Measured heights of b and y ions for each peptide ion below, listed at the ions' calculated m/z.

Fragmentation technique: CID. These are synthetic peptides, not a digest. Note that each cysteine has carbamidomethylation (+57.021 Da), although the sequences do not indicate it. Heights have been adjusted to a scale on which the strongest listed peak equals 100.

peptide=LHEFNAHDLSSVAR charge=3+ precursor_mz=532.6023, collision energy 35
• (173.116, 1%) y3++
• (175.119, 1%) y1
• (246.156, 1%) y2
• (251.150, 25%) b2
• (260.148, 1%) y5++
• (321.156, 1%) b5++
• (345.224, 1%) y3
• (356.674, 1%) b6++
• (374.203, 1%) y7++
• (380.193, 7%) b3
• (425.204, 10%) b7++
• (432.257, 5%) y4
• (442.733, 9%) y8++
• (478.251, 2%) y9++
• (482.717, 27%) b8++
• (519.289, 13%) y5
• (539.259, 1%) b9++
• (582.775, 2%) b10++
• (608.807, 22%) y11++
• (626.291, 1%) b11++
• (632.373, 13%) y6
• (641.304, 1%) b5
• (673.328, 100%) y12++
• (675.826, 1%) b12++
• (711.344, 1%) b13++
• (712.341, 7%) b6
• (741.858, 6%) y13++
• (747.400, 20%) y7
• (849.400, 1%) b7
• (884.458, 3%) y8
• (955.496, 1%) y9
• (964.427, 1%) b8
• (1069.538, 1%) y10
• (1077.511, 1%) b9
• (1164.543, 1%) b10
• (1216.607, 1%) y11

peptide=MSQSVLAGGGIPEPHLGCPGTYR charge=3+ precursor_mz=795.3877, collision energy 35
• (338.182, 1%) y2
• (347.138, 2%) b3
• (377.171, 1%) y6++
• (434.170, 1%) b4
• (439.230, 1%) y3
• (462.224, 1%) y8++
• (496.251, 1%) y4
• (530.753, 1%) y9++
• (533.239, 7%) b5
• (579.280, 20%) y10++
• (593.304, 4%) y5
• (643.801, 3%) y11++
• (646.323, 6%) b6
• (692.327, 88%) y12++
• (717.360, 13%) b7
• (731.361, 4%) b15++
• (748.869, 10%) y13++
• (753.335, 2%) y6
• (774.381, 10%) b8
• (777.380, 32%) y14++
• (787.903, 3%) b16++
• (805.891, 21%) y15++
• (810.356, 2%) y7
• (831.403, 4%) b9
• (834.402, 91%) y16++
• (869.920, 56%) y17++
• (888.424, 4%) b10
• (896.429, 1%) b18++
• (923.440, 2%) y8
• (926.462, 100%) y18++
• (973.467, 2%) b20++
• (975.996, 10%) y19++
• (1001.508, 22%) b11
• (1019.512, 11%) y20++
• (1060.499, 1%) y9
• (1083.542, 3%) y21++
• (1098.561, 1%) b12
• (1105.522, 1%) b22++
• (1127.058, 1%) y22++
• (1157.552, 3%) y10
• (1227.604, 3%) b13
• (1286.595, 1%) y11
• (1324.657, 1%) b14
• (1383.647, 1%) y12
• (1461.715, 1%) b15
• (1667.796, 1%) y16

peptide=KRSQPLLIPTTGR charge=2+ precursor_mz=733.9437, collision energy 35
• (232.140, 2%) y2
• (285.203, 13%) b2
• (333.188, 4%) y3
• (372.235, 4%) b3
• (379.232, 4%) y7++
• (412.261, 1%) b7++
• (434.236, 3%) y4
• (484.300, 2%) y9++
• (500.294, 18%) b4
• (517.329, 2%) b9++
• (531.289, 68%) y5
• (548.330, 5%) y10++
• (597.347, 5%) b5
• (618.377, 6%) b11++
• (644.373, 31%) y6
• (669.896, 63%) y12++
• (710.431, 21%) b6
• (757.457, 15%) y7
• (823.515, 23%) b7
• (870.541, 10%) y8
• (936.599, 100%) b8
• (967.594, 81%) y9
• (1033.652, 2%) b9
• (1095.652, 19%) y10
• (1134.699, 3%) b10
• (1182.684, 74%) y11
• (1235.747, 2%) b11
• (1292.769, 23%) b12
• (1338.785, 12%) y12

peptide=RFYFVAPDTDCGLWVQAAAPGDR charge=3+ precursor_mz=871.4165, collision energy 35
• (258.132, 1%) y5++
• (290.146, 1%) y2
• (304.177, 1%) b2
• (347.167, 1%) y3
• (357.192, 1%) b5++
• (392.711, 1%) b6++
• (393.199, 1%) y8++
• (441.237, 1%) b7++
• (442.733, 2%) y9++
• (444.220, 37%) y4
• (467.240, 1%) b3
• (498.751, 1%) b8++
• (515.257, 19%) y5
• (535.773, 2%) y10++
• (549.274, 1%) b9++
• (586.294, 9%) y6
• (592.315, 2%) y11++
• (606.788, 1%) b10++
• (614.309, 2%) b4
• (657.331, 10%) y7
• (686.803, 2%) b11++
• (700.841, 2%) y13++
• (713.377, 6%) b5
• (715.314, 3%) b12++
• (758.354, 3%) y14++
• (771.856, 16%) b13++
• (784.414, 10%) b6
• (785.390, 19%) y8
• (808.878, 6%) y15++
• (864.896, 1%) b14++
• (884.458, 8%) y9
• (914.430, 20%) b15++
• (914.918, 20%) y17++
• (950.436, 7%) y18++
• (978.459, 9%) b16++
• (996.494, 1%) b8
• (999.971, 4%) y19++
• (1013.978, 14%) b17++
• (1049.496, 45%) b18++
• (1070.538, 9%) y10
• (1073.505, 1%) y20++
• (1085.015, 100%) b19++
• (1097.542, 2%) b9
• (1133.541, 2%) b20++
• (1155.036, 1%) y21++
• (1162.052, 1%) b21++
• (1183.622, 2%) y11
• (1212.568, 3%) b10
• (1219.565, 2%) b22++
• (1228.571, 1%) y22++
• (1240.643, 1%) y12
• (1372.599, 1%) b11
• (1429.620, 1%) b12
• (1542.705, 2%) b13
• (1728.784, 1%) b14
• (1827.852, 1%) b15
• (1828.828, 1%) y17

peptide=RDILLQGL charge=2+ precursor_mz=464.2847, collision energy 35
• (132.102, 1%) y1
• (189.123, 42%) y2
• (249.655, 1%) b4++
• (272.135, 1%) b2
• (306.197, 5%) b5++
• (317.182, 35%) y3
• (370.227, 10%) b6++
• (385.219, 8%) b3
• (398.737, 36%) b7++
• (430.266, 17%) y4
• (498.303, 26%) b4
• (543.350, 4%) y5
• (611.388, 65%) b5
• (656.434, 1%) y6
• (739.446, 100%) b6
• (796.468, 20%) b7

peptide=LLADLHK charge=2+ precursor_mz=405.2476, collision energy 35
• (147.113, 2%) y1
• (227.175, 24%) b2
• (256.645, 1%) y4++
• (284.172, 1%) y2
• (292.164, 2%) y5++
• (298.213, 2%) b3
• (332.195, 1%) b6++
• (348.706, 8%) y6++
• (397.256, 8%) y3
• (413.239, 1%) b4
• (512.283, 7%) y4
• (526.324, 1%) b5
• (583.320, 100%) y5
• (663.382, 5%) b6
• (696.404, 10%) y6

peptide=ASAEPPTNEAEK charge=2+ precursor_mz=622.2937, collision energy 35
• (230.114, 1%) b3
• (276.155, 1%) y2
• (346.167, 1%) y6++
• (347.193, 1%) y3
• (359.156, 31%) b4
• (394.693, 1%) y7++
• (443.219, 31%) y8++
• (456.209, 1%) b5
• (476.235, 1%) y4
• (507.741, 11%) y9++
• (543.259, 7%) y10++
• (590.278, 3%) y5
• (654.309, 1%) b7
• (691.326, 1%) y6
• (768.352, 1%) b8
• (788.378, 4%) y7
• (885.431, 100%) y8
• (897.395, 1%) b9
• (968.432, 1%) b10
• (1014.474, 39%) y9
• (1085.511, 1%) y10
• (1097.475, 5%) b11
• (1172.543, 1%) y11

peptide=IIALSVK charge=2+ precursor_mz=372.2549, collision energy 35
• (147.113, 1%) y1
• (223.652, 1%) y4++
• (227.175, 59%) b2
• (246.181, 1%) y2
• (259.171, 1%) y5++
• (298.213, 5%) b3
• (315.713, 1%) y6++
• (333.213, 3%) y3
• (411.297, 1%) b4
• (446.297, 7%) y4
• (498.329, 1%) b5
• (517.334, 100%) y5
• (597.397, 1%) b6
• (630.419, 18%) y6

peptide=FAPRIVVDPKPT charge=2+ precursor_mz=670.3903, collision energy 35
• (217.118, 10%) y2
• (219.113, 1%) b2
• (316.166, 1%) b3
• (345.213, 1%) y3
• (392.247, 1%) b7++
• (442.266, 40%) y4
• (449.761, 1%) b8++
• (472.267, 1%) b4
• (498.287, 1%) b9++
• (557.293, 1%) y5
• (561.338, 1%) y10++
• (562.335, 3%) b10++
• (585.351, 1%) b5
• (596.856, 1%) y11++
• (610.861, 2%) b11++
• (656.361, 1%) y6
• (684.419, 1%) b6
• (755.430, 1%) y7
• (783.488, 5%) b7
• (868.514, 1%) y8
• (898.515, 100%) b8
• (995.567, 1%) b9
• (1024.615, 1%) y9
• (1121.668, 1%) y10
• (1123.662, 9%) b10
• (1192.705, 1%) y11

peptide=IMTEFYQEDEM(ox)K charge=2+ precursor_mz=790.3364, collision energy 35
• (245.132, 6%) b2
• (294.148, 8%) y2
• (346.180, 7%) b3
• (398.163, 1%) y6++
• (423.191, 9%) y3
• (475.222, 10%) b4
• (479.695, 1%) y7++
• (538.218, 36%) y4
• (553.229, 7%) y8++
• (617.750, 2%) y9++
• (622.291, 14%) b5
• (667.260, 42%) y5
• (668.274, 73%) y10++
• (733.794, 17%) y11++
• (785.354, 1%) b6
• (795.319, 6%) y6
• (913.412, 19%) b7
• (958.382, 100%) y7
• (1042.455, 19%) b8
• (1105.451, 86%) y8
• (1157.482, 15%) b9
• (1234.493, 29%) y9
• (1286.525, 8%) b10
• (1335.541, 81%) y10
• (1433.560, 9%) b11
• (1466.581, 3%) y11